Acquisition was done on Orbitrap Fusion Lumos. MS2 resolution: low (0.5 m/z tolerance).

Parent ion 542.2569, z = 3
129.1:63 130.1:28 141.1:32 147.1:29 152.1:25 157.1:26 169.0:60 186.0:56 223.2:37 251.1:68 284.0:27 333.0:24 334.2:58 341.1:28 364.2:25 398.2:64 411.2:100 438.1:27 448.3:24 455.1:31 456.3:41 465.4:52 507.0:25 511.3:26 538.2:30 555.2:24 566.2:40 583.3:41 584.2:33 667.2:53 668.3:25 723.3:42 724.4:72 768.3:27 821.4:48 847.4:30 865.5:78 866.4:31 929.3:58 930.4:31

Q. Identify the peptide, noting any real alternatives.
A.
- GQM[Oxidation]LHIPTM[Oxidation]ENGHK, probability 99%

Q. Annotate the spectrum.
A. y1-H2O = 129.1 | y1 = 147.1 | b2 = 186.0 | y2 = 284.0 | b3 = 333.0 | y3 = 341.1 | y4-NH3 = 438.1 | y4 = 455.1 | y8 2+ = 465.4 | a5 = 555.2 | b5 = 583.3 | y8 = 929.3 | y8 isotope = 930.4